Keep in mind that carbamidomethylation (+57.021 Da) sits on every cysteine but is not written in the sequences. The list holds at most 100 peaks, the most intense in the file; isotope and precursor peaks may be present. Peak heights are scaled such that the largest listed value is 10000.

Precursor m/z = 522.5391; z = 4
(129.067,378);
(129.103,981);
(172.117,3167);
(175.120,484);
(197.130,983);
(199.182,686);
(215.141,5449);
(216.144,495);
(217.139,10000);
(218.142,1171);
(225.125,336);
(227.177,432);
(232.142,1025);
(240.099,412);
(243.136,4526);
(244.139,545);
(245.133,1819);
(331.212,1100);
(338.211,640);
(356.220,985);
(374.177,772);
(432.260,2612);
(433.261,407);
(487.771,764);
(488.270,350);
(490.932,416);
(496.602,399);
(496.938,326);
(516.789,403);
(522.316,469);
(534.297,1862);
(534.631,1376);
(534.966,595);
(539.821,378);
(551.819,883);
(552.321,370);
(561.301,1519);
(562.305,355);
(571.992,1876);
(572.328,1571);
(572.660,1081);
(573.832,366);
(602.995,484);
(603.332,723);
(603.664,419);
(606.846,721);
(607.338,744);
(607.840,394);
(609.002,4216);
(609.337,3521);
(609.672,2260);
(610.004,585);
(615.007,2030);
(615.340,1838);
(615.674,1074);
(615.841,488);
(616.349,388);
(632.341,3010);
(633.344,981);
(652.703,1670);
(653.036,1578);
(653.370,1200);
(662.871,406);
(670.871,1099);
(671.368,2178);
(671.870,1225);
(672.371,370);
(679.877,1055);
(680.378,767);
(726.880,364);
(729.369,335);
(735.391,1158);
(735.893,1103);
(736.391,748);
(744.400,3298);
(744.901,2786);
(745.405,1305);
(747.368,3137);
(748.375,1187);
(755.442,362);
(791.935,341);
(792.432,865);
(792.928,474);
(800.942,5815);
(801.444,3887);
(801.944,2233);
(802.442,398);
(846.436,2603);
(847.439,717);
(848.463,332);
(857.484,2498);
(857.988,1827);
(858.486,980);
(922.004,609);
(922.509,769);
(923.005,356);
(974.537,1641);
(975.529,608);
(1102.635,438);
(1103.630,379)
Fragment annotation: y1 (175.12), internal IL-CO (199.18), internal LE-CO (215.14), internal LE-CO 13C (216.14), a2 (217.14), a2 13C (218.14), internal LE-H2O (225.13), internal IL (227.18), y2 (232.14), internal LE (243.14), internal LE 13C (244.14), b2 (245.13), y3 (331.21), internal LEI-H2O (338.21), internal LEI (356.22), b3 (374.18), y4 (432.26), y4 13C (433.26), y9²⁺ (487.77), y9²⁺ 13C (488.27), y13³⁺ (496.60), y13³⁺ 13C (496.94), y14³⁺ (534.30), y14³⁺ 13C (534.63), y14³⁺ 13C2 (534.97), y10²⁺ (551.82), y10²⁺ 13C (552.32), y5 (561.30), y5 13C (562.31), y15³⁺ (571.99), y15³⁺ 13C (572.33), y15³⁺ 13C2 (572.66), y11-H2O²⁺ (606.85), y11-NH3²⁺ (607.34), y11-NH3²⁺ 13C (607.84), y16³⁺ (615.01), y16³⁺ 13C (615.34), y16³⁺ 13C2 (615.67), y6 (632.34), y6 13C (633.34), y17³⁺ (652.70), y17³⁺ 13C (653.04), y17³⁺ 13C2 (653.37), y12-H2O²⁺ (670.87), y12-NH3²⁺ (671.37), y12-NH3²⁺ 13C (671.87), y12-NH3²⁺ 13C2 (672.37), y12²⁺ (679.88), y12²⁺ 13C (680.38), y13-H2O²⁺ (735.39), y13-H2O²⁺ 13C (735.89), y13-H2O²⁺ 13C2 (736.39), y13²⁺ (744.40), y13²⁺ 13C (744.90), y13²⁺ 13C2 (745.41), y7 (747.37), y7 13C (748.38), y14-H2O²⁺ (791.94), y14-NH3²⁺ (792.43), y14-NH3²⁺ 13C (792.93), y14²⁺ (800.94), y14²⁺ 13C (801.44), y14²⁺ 13C2 (801.94), y14²⁺ 13C3 (802.44), y8 (846.44), y8 13C (847.44), y15²⁺ (857.48), y15²⁺ 13C (857.99), y15²⁺ 13C2 (858.49), y16²⁺ (922.00), y16²⁺ 13C (922.51), y16²⁺ 13C2 (923.01), y9 (974.54), y10 (1102.64), y10 13C (1103.63)
Best candidate: MLEILEQQKKVDAETVGR 99%
Calculated monoisotopic mass: 2086.1092 Da
Mass error: +8.6 ppm
Explained intensity: 82%
Organism: Homo sapiens
Residues whose order the peaks leave open: none

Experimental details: Taxon: Homo sapiens. For digestion, trypsin was used. The method of fragmentation was HCD.